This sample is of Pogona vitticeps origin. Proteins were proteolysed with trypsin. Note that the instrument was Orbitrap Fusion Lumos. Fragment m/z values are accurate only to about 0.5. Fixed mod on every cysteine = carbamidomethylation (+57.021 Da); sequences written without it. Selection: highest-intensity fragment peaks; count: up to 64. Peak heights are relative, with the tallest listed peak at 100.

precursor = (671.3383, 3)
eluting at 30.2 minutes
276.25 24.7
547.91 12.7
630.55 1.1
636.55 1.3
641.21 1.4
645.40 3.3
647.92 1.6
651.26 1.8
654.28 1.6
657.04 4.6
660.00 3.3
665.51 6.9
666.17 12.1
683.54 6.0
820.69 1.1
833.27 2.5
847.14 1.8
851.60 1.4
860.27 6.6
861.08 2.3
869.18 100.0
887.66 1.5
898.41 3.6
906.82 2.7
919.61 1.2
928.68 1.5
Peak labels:
276.25	y(2)
547.91	y(14)^3
645.40	b(12)-H2O^2
665.51	parent-H2O^3
833.27	b(8)-NH3
869.18	b(16)^2
906.82	y(16)^2
Putative IDs: {"AQGDQHVNRTSLGRTDTR": 0.90}
Chemical formula: C79H134N32O30 | Calculated mass: 2010.9944 Da | Precursor mass error: -0.6 ppm | Backbone bonds with an ion: 3 of 17 | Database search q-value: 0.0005 | From protein: Sorbin and SH3 domain-containing protein 2 isoform X1 (SORBS2, A0ABM5GIG9) | Taxon: Pogona vitticeps